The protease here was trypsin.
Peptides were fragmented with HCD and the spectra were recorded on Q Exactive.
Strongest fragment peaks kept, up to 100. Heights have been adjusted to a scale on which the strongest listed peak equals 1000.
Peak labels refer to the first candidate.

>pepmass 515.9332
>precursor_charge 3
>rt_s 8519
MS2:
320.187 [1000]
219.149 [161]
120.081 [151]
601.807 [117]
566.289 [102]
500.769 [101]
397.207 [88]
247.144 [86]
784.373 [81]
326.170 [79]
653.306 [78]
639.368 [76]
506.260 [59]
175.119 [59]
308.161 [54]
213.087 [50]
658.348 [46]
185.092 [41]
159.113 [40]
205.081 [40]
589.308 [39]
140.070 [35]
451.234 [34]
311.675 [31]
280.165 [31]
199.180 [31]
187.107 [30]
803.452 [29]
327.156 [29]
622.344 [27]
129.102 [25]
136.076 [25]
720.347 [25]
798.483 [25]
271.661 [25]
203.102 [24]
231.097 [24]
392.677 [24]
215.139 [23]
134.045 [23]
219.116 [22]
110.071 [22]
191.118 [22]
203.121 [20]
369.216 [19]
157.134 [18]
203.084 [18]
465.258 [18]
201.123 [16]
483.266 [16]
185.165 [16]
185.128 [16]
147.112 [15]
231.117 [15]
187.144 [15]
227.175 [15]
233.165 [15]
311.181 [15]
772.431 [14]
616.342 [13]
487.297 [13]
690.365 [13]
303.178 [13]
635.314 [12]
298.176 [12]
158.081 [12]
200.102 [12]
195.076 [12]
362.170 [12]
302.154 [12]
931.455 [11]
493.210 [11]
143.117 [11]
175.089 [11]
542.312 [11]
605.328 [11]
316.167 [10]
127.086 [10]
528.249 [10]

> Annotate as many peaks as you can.
175.119 = y1, 542.312 = y4, 271.661 = y4^2, 639.368 = y5, 320.187 = y5^2, 451.234 = y7^2, 500.769 = y8^2, 566.289 = y9^2, 601.807 = y10^2, 658.348 = y11^2, 231.097 = b2, 622.344 = y5-17, 311.675 = y5-17^2, 213.087 = b2-18, 326.170 = b3-18, 397.207 = b4-18, 528.249 = b5-18, 203.102 = a2, 157.134 = LA-28 internal, 175.089 = AM-28 internal, 185.128 = LA internal, 187.144 = TL-28 internal, 203.084 = AM internal, 203.121 = MV-28 internal, 215.139 = TL internal, 219.149 = VF-28 internal, 231.117 = MV internal, 247.144 = VF internal, 302.154 = AMV internal, 316.167 = LAM internal, 362.170 = VFD internal, 465.258 = PPNR internal, 493.210 = MVFD internal, 120.081 = immonium F

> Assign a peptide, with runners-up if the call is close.
ETLAMVFDPPNRR (very high, 99%)

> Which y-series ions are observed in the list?
y1, y4, y5, y7, y8, y9, y10 and y11.